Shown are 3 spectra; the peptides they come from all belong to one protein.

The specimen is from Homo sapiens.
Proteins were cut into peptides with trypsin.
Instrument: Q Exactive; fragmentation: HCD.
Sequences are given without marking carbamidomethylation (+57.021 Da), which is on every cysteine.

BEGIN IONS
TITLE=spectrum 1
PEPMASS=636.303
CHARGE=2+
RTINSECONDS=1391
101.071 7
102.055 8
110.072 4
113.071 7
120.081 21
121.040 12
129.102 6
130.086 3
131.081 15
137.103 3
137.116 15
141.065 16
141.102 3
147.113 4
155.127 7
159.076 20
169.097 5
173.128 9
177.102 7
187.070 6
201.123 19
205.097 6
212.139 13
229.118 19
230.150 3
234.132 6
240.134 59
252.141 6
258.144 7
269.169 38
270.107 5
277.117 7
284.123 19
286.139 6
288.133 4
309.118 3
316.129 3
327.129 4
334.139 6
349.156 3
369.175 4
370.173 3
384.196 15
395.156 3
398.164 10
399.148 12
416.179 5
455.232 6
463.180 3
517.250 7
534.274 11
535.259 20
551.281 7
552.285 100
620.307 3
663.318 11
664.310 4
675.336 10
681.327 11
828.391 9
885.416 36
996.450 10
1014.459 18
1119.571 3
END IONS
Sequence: GTVEGFEPADNK(+8.01) [very strong]
Peaks accounted for:
552.285	y5
240.134	b3-H2O
269.169	y2
885.416	y8
120.081	F immonium
159.076	b2
535.259	y5-NH3
229.118	internal VE
284.123	internal PAD
201.123	internal TV
1014.459	y9
141.065	b2-H2O
137.116	y1-H2O
384.196	y3
131.081	a2
663.318	y6-H2O
681.327	y6
534.274	y5-H2O
996.450	y9-H2O
398.164	internal PADN
173.128	internal TV-CO
828.391	y7
102.055	E immonium
177.102	internal GF-CO
155.127	y1
277.117	internal FE
258.144	b3
455.232	y4
205.097	internal GF
187.070	internal EG
286.139	internal VEG
334.139	internal EGF
252.141	y2-NH3
169.097	internal PA
369.175	b4-H2O
141.102	internal PA-CO
316.129	internal EGF-H2O
463.180	internal EGFE
230.150	a3

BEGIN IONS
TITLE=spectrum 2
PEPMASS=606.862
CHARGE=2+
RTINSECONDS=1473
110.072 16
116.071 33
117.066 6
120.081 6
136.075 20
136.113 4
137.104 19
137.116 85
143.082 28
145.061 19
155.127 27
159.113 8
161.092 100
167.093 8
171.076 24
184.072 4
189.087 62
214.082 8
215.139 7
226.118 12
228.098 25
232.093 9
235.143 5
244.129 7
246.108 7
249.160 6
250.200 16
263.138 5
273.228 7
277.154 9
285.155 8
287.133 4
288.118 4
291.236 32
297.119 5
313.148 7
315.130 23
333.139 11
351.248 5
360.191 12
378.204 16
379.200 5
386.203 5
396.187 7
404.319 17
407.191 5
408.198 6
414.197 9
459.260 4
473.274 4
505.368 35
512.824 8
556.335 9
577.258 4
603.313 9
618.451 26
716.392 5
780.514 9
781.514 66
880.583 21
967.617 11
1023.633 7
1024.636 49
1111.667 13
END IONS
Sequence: TSGSVYITLK(+8.01)K(+8.01) [very strong]
Peaks accounted for:
161.092	a2
137.116	y1-H2O
781.514	y6
189.087	b2
1024.636	y9
505.368	y4
291.236	y2
155.127	y1
618.451	y5
228.098	b3-H2O
171.076	b2-H2O
315.130	b4-H2O
880.583	y7
136.075	Y immonium
145.061	internal SG
404.319	y3
250.200	internal LK(+8.01)
378.204	internal YIT
1111.667	y10
226.118	internal GSV-H2O
360.191	internal YIT-H2O
967.617	y8
333.139	b4
277.154	internal YI
232.093	internal SGS
414.197	b5-H2O
556.335	y10++
214.082	internal SGS-H2O
512.824	y9++
244.129	internal GSV
246.108	b3
215.139	internal IT
273.228	y2-H2O
117.066	internal SG-CO
249.160	internal YI-CO
263.138	internal VY
407.191	internal GSVY
351.248	internal TLK(+8.01)
235.143	internal VY-CO
577.258	b6-H2O

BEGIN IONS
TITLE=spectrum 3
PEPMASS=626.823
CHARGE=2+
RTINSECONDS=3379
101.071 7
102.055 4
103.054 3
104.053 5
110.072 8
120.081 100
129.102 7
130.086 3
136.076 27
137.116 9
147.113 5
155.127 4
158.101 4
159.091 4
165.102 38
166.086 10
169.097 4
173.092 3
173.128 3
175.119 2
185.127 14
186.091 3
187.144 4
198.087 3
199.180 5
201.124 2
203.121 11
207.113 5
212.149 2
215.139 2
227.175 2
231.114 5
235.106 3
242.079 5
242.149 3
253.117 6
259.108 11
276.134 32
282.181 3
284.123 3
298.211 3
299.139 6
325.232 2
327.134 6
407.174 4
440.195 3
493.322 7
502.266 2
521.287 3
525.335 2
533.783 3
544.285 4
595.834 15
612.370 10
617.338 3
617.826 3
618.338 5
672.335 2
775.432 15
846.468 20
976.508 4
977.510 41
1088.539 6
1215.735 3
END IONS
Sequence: FQMAYSNLLR(+10.01) [very strong]
Peaks accounted for:
120.081	F immonium
977.510	y8
276.134	b2
136.076	Y immonium
846.468	y7
775.432	y6
185.127	y1
259.108	b2-NH3
612.370	y5
101.071	Q immonium
1088.539	y9-NH3
207.113	internal AY-CO
104.053	M immonium
199.180	internal LL-CO
407.174	b3
544.285	y9-H2O++
235.106	internal AY
298.211	y2
525.335	y4
227.175	internal LL

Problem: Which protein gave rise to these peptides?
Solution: Signal recognition particle 14 kDa protein (SRP14, P37108).

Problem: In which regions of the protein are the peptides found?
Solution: TSGSVYITLKK (22-32), GTVEGFEPADNK (44-55), FQMAYSNLLR (79-88).

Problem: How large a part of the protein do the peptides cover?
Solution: They cover 33 of 136 residues (24%).